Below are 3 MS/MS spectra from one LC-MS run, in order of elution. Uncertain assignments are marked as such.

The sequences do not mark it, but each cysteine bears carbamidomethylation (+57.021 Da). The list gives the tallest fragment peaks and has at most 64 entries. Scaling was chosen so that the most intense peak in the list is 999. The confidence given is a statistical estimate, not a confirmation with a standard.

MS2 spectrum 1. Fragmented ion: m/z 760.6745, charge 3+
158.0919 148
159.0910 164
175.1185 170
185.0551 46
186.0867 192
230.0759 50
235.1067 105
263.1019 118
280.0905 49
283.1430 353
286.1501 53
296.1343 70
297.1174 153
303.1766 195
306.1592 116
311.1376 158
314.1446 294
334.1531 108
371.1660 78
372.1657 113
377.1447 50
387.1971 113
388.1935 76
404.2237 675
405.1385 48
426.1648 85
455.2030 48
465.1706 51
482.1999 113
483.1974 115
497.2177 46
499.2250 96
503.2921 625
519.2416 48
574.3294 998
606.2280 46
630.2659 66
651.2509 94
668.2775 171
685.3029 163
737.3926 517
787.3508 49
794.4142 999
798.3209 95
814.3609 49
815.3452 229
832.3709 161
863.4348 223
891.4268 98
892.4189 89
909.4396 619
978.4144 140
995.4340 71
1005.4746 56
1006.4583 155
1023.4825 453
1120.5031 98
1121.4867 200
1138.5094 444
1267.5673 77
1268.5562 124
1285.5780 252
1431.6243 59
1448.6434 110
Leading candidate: no confident match

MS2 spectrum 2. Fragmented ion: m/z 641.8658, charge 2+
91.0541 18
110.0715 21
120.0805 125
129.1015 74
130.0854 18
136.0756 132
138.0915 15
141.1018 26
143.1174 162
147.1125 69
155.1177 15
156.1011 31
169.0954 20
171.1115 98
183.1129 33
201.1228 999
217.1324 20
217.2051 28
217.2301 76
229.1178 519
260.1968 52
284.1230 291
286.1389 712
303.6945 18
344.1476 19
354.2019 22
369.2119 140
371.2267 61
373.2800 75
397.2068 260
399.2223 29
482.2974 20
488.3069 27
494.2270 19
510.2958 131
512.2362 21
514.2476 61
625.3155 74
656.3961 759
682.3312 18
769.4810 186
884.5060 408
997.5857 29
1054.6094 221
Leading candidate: MPKYGFLSVLK (confidence 30%)
Ions assigned:
- 120.0805: imm(F)
- 129.1015: y1-18
- 130.0854: y1-17
- 136.0756: imm(Y)
- 147.1125: y1
- 260.1968: y2
- 1054.6094: y9

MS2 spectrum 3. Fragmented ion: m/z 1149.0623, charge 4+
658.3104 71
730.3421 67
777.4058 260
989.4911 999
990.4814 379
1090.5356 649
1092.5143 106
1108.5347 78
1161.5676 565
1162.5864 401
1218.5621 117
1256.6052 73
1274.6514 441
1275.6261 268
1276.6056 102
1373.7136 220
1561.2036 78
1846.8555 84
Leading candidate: unidentified

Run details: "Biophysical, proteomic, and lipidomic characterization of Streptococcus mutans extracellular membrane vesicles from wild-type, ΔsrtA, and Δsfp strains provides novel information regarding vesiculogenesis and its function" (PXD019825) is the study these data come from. Sample source (organism): Streptococcus mutans serotype C. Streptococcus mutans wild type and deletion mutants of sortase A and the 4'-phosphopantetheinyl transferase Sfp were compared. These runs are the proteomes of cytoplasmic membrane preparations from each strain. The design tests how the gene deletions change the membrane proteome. Digest: trypsin. Run on Q Exactive HF.